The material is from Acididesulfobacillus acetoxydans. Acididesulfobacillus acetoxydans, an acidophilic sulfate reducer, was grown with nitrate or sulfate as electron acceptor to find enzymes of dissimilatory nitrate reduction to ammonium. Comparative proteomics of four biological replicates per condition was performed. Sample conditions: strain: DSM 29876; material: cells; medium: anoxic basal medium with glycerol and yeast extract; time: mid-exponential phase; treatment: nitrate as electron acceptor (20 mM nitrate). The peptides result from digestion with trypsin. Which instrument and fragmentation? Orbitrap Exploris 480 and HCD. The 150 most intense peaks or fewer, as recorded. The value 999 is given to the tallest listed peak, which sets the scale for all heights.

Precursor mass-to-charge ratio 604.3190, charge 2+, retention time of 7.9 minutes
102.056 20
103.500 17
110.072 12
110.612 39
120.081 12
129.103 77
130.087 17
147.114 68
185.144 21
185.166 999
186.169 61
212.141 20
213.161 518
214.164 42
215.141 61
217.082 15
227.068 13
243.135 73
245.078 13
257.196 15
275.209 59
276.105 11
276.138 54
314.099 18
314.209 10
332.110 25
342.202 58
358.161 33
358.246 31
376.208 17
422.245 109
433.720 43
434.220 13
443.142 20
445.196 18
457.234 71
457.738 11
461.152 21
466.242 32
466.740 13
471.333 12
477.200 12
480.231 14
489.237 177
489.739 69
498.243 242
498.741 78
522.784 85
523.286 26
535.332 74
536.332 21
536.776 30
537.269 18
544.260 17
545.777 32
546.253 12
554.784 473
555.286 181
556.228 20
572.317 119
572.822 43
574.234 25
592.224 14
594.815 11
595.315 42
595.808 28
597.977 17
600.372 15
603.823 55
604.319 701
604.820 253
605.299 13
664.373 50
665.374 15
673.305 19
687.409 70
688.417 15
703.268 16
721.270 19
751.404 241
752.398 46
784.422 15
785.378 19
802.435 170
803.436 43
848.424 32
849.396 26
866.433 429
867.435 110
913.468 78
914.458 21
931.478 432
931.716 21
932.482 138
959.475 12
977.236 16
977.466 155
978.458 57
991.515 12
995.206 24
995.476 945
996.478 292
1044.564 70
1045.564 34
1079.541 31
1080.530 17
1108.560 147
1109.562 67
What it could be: {"VLEDSEIM(ox)KK": "confident"}
Mods: oxidation on M8
Matched intensity: 91%
Backbone bonds with an ion: 9 of 9
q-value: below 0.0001
Species: Acididesulfobacillus acetoxydans
Assignments: E immonium (102.06), y1-H2O (129.10), y1-NH3 (130.09), y1 (147.11), a2 (185.17), a2 M+1 (186.17), b2 (213.16), b2 M+1 (214.16), int(LE-CO) (215.14), int(SE) (217.08), int(ED-H2O) (227.07), int(LE) (243.14), int(ED) (245.08), y2 (275.21), int(M(ox)K) (276.14), int(EDS-H2O) (314.10), a3 (314.21), int(EDS) (332.11), b3 (342.20), int(LED) (358.16), y3-CH4SO (358.25), y6^2 (376.21), y3 (422.25), y7^2 (433.72), y7^2 M+1 (434.22), int(LEDS) (445.20), b4 (457.23), int(EDSE) (461.15), y8-CH4SO^2 (466.24), y8-CH4SO^2 M+1 (466.74), y4-CH4SO (471.33), int(SEIM(ox)) (477.20), y8-H2O^2 (489.24), y8-H2O^2 M+1 (489.74), y8^2 (498.24), y8^2 M+1 (498.74), y9-CH4SO^2 (522.78), y9-CH4SO^2 M+1 (523.29), y4 (535.33), y4 M+1 (536.33), b5 (544.26), y9-H2O^2 (545.78), y9^2 (554.78), y9^2 M+1 (555.29), precursor-CH4SO^2 (572.32), precursor-CH4SO^2 M+1 (572.82), precursor-H2O^2 (595.32), precursor-NH3^2 (595.81), y5-CH4SO (600.37), precursor^2 (604.32), precursor^2 M+1 (604.82), y5 (664.37), y5 M+1 (665.37), b6 (673.31), y6-CH4SO (687.41), y6-CH4SO M+1 (688.42), y6 (751.40), y7-CH4SO (802.44), y7-CH4SO M+1 (803.44), y7-H2O (848.42), y7 (866.43), y7 M+1 (867.44), y8-CH4SO (931.48), y8-CH4SO M+1 (932.48), y8-H2O (977.47), y8 (995.48), y8 M+1 (996.48), y9-CH4SO (1044.56), y9-CH4SO M+1 (1045.56), y9 (1108.56), y9 M+1 (1109.56)